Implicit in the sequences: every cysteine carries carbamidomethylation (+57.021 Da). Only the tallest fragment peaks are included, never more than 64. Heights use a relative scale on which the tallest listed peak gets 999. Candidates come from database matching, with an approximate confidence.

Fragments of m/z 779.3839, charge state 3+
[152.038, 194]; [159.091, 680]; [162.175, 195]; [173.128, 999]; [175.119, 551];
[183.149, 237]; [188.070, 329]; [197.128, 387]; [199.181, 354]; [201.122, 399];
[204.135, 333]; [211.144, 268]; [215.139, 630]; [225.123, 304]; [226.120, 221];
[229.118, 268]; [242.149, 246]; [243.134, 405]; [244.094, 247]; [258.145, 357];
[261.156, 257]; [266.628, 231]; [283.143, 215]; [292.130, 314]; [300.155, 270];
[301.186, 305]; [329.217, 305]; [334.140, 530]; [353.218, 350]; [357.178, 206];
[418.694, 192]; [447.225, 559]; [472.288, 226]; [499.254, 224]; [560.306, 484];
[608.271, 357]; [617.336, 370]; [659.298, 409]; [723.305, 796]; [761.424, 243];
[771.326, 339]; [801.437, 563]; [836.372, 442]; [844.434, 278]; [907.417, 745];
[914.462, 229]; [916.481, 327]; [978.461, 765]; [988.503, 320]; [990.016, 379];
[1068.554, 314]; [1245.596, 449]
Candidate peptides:
* FADLIIENAEEIAALDSMDAGK: 0.85
Precursor error: +1.9 ppm | Order not fixed by the main ion series: F1-D3, I6-N8, A9-E11, S17-A20, G21-K22
Ions assigned:
[152.038, 194] <unassigned>; [159.091, 680] <unassigned>; [162.175, 195] <unassigned>; [173.128, 999] <unassigned>; [175.119, 551] <unassigned>;
[183.149, 237] <unassigned>; [188.070, 329] <unassigned>; [197.128, 387] <unassigned>; [199.181, 354] <unassigned>; [201.122, 399] <unassigned>;
[204.135, 333] <y2>; [211.144, 268] <unassigned>; [215.139, 630] <unassigned>; [225.123, 304] <unassigned>; [226.120, 221] <unassigned>;
[229.118, 268] <unassigned>; [242.149, 246] <unassigned>; [243.134, 405] <unassigned>; [244.094, 247] <int(DAG)>; [258.145, 357] <y3-NH3>;
[261.156, 257] <unassigned>; [266.628, 231] <unassigned>; [283.143, 215] <unassigned>; [292.130, 314] <unassigned>; [300.155, 270] <int(ADL)>;
[301.186, 305] <unassigned>; [329.217, 305] <unassigned>; [334.140, 530] <b3>; [353.218, 350] <unassigned>; [357.178, 206] <int(IEN)>;
[418.694, 192] <y8++>; [447.225, 559] <b4>; [472.288, 226] <unassigned>; [499.254, 224] <unassigned>; [560.306, 484] <b5>;
[608.271, 357] <y6>; [617.336, 370] <unassigned>; [659.298, 409] <unassigned>; [723.305, 796] <y7>; [761.424, 243] <unassigned>;
[771.326, 339] <unassigned>; [801.437, 563] <unassigned>; [836.372, 442] <y8>; [844.434, 278] <unassigned>; [907.417, 745] <y9>;
[914.462, 229] <unassigned>; [916.481, 327] <b8>; [978.461, 765] <y10>; [988.503, 320] <unassigned>; [990.016, 379] <unassigned>;
[1068.554, 314] <unassigned>; [1245.596, 449] <b11>

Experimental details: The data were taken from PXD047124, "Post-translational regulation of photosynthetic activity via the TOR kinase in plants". The sample material stems from Nicotiana benthamiana. Agroinfiltrated leaves; biotin-labelled proteins enriched on streptavidin beads, or GFP-fusions immunoprecipitated with anti-GFP nanobody beads; on-bead or S-trap trypsin digestion; C18 nanoLC, Q Exactive Plus positive mode, top-10 DDA. Proteolysis was carried out with trypsin. Fragmentation | HCD.